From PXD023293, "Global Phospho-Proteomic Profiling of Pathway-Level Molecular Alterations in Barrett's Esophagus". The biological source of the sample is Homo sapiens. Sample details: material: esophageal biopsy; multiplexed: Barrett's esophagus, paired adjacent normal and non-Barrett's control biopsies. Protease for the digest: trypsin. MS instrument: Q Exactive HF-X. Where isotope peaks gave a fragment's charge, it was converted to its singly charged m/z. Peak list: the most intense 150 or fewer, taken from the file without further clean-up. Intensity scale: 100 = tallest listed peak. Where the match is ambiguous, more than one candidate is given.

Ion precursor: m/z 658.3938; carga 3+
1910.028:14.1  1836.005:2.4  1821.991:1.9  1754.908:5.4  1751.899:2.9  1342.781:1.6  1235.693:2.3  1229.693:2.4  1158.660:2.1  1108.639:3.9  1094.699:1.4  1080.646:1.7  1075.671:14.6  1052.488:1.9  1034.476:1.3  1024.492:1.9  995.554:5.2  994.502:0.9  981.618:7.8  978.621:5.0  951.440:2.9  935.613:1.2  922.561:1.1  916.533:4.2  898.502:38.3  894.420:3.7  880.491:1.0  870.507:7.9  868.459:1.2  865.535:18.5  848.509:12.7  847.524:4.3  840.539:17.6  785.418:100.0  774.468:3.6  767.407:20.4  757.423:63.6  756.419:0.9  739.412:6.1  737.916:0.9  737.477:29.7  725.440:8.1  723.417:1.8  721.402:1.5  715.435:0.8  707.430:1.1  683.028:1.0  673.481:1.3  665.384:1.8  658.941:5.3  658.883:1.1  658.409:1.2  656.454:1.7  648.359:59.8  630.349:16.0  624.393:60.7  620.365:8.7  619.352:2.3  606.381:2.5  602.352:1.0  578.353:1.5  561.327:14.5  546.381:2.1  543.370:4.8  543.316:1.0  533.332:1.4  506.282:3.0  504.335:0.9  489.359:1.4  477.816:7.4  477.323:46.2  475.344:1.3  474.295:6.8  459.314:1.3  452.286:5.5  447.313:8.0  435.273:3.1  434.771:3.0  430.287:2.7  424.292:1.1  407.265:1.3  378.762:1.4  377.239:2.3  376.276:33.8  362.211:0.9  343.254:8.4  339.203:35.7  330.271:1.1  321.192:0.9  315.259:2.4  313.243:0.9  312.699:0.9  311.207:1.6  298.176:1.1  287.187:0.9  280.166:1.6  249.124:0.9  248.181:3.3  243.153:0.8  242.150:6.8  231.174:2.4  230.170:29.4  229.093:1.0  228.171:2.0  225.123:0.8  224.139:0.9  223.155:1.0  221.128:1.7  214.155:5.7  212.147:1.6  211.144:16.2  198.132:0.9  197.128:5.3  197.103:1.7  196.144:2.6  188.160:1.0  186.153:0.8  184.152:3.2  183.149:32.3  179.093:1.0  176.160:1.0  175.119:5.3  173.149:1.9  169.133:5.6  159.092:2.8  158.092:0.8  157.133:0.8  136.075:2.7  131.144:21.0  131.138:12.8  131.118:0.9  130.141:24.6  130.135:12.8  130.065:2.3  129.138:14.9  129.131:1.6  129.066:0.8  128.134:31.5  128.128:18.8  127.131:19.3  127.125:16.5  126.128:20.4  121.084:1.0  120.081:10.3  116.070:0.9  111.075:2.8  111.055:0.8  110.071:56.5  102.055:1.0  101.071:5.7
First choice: [TMT6plex]-LMSSHLPIQIFTK[TMT6plex] - 0.99
Precursor error: +0.5 ppm | Backbone bonds with an ion: 12 of 12 | Observed mass: 1972.160 Da
Fragment annotation: 101.071 -> immonium Q; 110.071 -> immonium H; 111.075 -> immonium H M+1; 120.081 -> immonium F; 121.084 -> immonium F M+1; 126.128 -> reporter ion; 127.125 -> reporter ion; 127.131 -> reporter ion; 128.128 -> reporter ion; 128.134 -> reporter ion; 129.131 -> reporter ion; 129.138 -> reporter ion; 130.135 -> reporter ion; 130.141 -> reporter ion; 131.138 -> reporter ion; 131.144 -> reporter ion; 183.149 -> int LP-CO; 184.152 -> int LP-CO M+1; 211.144 -> int LP; 212.147 -> int LP M+1; 214.155 -> int IQ-CO; 221.128 -> int FT-CO; 230.170 -> tag ion; 231.174 -> tag ion M+1; 242.150 -> int IQ; 243.153 -> int IQ M+1; 249.124 -> int FT; 312.699 -> y3^2+; 315.259 -> a1; 339.203 -> int PIQ; 343.254 -> b1; 376.276 -> y1; 452.286 -> int LPIQ; 459.314 -> y2-H2O; 474.295 -> b2; 477.323 -> y2; 533.332 -> a3; 543.316 -> b3-H2O; 561.327 -> b3; 606.381 -> y3-H2O; 620.365 -> a4; 624.393 -> y3; 630.349 -> b4-H2O; 648.359 -> b4; 737.477 -> y4; 757.423 -> a5; 767.407 -> b5-H2O; 785.418 -> b5; 847.524 -> y5-H2O; 848.509 -> y5-NH3; 865.535 -> y5; 870.507 -> a6; 880.491 -> b6-H2O; 898.502 -> b6; 978.621 -> y6; 995.554 -> b7; 1075.671 -> y7; 1080.646 -> a8; 1108.639 -> b8